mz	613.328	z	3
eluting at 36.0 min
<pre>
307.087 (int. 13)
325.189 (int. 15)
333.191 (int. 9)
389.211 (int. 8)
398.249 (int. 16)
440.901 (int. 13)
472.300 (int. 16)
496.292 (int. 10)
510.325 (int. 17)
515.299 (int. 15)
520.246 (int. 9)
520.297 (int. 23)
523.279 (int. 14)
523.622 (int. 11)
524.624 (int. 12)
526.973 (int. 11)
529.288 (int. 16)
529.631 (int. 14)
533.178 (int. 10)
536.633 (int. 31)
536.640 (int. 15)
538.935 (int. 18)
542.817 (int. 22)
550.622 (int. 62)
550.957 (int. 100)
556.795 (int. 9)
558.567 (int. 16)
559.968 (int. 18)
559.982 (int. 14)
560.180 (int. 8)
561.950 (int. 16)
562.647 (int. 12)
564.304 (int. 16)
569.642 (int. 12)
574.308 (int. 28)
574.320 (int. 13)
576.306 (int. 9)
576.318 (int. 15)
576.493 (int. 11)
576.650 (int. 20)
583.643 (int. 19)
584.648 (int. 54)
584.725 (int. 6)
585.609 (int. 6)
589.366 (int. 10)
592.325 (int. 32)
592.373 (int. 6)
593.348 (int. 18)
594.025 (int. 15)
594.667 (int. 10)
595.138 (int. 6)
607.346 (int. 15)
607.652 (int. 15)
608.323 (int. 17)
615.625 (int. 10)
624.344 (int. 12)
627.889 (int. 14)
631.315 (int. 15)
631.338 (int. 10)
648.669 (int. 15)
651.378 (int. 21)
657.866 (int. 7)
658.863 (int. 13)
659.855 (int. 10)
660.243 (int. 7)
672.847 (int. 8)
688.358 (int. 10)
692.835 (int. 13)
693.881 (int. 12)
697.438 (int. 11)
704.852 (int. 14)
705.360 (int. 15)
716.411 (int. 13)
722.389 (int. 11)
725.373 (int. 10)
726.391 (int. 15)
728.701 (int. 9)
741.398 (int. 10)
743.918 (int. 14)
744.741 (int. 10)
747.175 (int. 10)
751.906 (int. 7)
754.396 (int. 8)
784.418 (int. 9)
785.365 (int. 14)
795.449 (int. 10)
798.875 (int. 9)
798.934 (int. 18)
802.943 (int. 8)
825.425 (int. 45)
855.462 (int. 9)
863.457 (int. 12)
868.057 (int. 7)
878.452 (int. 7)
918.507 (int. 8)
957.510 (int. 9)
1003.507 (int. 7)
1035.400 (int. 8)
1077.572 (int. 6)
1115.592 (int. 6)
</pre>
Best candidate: (+42.01)-AKFIRNFAEKAPSM(+15.99)VA (prob. 90%)
Mods: acetylation on the N-terminus and oxidation on M14; Formula: C83H132N22O23S; Species: Mus musculus; Neutral mass: 1836.962 Da; Order not fixed by the main ion series: A1-F3, I4-K10, P12-S13, V15-A16
Explained peaks:
- 520.246: y(5)
- 725.373: y(13)(2+)
- 389.211: b(3) +(+42.01)-AKF
- 624.344: b(10)(2+)
- 659.855: b(11)(2+) +A
- 751.906: b(13)(2+) +PS
- 825.425: b(14)(2+) +M(+15.99)
- 784.418: y(8)-CH4SO
- 607.652: prec-NH3(3+)

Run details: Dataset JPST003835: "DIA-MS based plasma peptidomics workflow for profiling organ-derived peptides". The specimen is from Mus musculus. Experimental condition: material: liver; extract: endogenous peptide extract. No protease was used to prepare these peptides. Spectrometer: timsTOF HT.